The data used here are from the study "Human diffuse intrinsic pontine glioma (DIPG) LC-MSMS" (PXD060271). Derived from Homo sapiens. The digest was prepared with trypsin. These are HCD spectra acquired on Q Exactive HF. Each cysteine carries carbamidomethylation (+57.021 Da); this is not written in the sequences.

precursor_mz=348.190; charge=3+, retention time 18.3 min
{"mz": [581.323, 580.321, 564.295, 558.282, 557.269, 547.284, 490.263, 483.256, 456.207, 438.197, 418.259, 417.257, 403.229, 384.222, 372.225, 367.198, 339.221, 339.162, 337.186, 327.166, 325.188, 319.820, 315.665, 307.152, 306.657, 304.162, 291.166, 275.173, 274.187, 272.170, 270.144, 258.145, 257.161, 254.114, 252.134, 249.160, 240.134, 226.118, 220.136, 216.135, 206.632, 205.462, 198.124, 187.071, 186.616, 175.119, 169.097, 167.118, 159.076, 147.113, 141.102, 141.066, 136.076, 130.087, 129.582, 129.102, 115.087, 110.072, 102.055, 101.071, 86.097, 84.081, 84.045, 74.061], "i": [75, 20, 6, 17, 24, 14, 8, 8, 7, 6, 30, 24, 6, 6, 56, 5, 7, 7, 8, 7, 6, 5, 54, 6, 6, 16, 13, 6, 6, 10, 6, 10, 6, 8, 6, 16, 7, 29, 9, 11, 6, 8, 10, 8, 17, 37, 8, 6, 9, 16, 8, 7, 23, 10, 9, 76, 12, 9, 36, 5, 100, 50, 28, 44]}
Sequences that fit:
1. SKPATGEPQK | very high, 99%
Modified residues: none
Elemental formula: C44H75N13O16
Cleavages seen: 6 of 9
Taxon: Homo sapiens
Measured neutral mass: 1041.548 Da
Peaks accounted for: 74.06 = y1++, 84.05 = immonium E-H2O, 84.08 = immonium K-NH3, 101.07 = immonium Q, 102.06 = immonium E, 129.10 = y1-H2O, 130.09 = y1-NH3, 147.11 = y1, 186.62 = y3++, 198.12 = b2-H2O, 216.14 = b2, 257.16 = y2-H2O, 258.15 = y2-NH3, 275.17 = y2, 327.17 = b7-H2O++, 367.20 = b4-NH3, 372.23 = y3, 384.22 = b4, 483.26 = y4-H2O, 558.28 = y5